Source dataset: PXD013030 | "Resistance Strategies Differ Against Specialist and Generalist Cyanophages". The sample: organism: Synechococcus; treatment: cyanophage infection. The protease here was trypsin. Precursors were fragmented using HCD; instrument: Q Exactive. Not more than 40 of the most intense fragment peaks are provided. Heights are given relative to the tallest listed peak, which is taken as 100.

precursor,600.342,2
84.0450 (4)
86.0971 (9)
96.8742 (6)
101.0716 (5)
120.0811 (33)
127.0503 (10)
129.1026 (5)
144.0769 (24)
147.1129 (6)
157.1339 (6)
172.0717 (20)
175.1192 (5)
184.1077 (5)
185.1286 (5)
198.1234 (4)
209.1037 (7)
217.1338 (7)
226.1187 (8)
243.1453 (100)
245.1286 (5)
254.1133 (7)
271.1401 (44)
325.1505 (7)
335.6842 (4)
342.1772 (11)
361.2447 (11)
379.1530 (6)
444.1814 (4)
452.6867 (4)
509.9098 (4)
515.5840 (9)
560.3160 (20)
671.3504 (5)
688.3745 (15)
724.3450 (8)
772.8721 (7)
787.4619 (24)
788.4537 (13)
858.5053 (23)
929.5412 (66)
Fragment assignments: imm. L/I at 86.10; y1-H2O at 129.10; a1 at 144.08; y1 at 147.11; AI-CO internal at 157.13; b1 at 172.07; AI internal at 185.13; a2 at 243.15; b2-NH3 at 254.11; b2 at 271.14; b3-NH3 at 325.15; b3 at 342.18; y3 at 361.24; y8 at 787.46; y9 at 858.51; y10 at 929.54
ID: (cam)-NVAAGANAITLK
How sure: 0.70
Observed mass: 1198.669 Da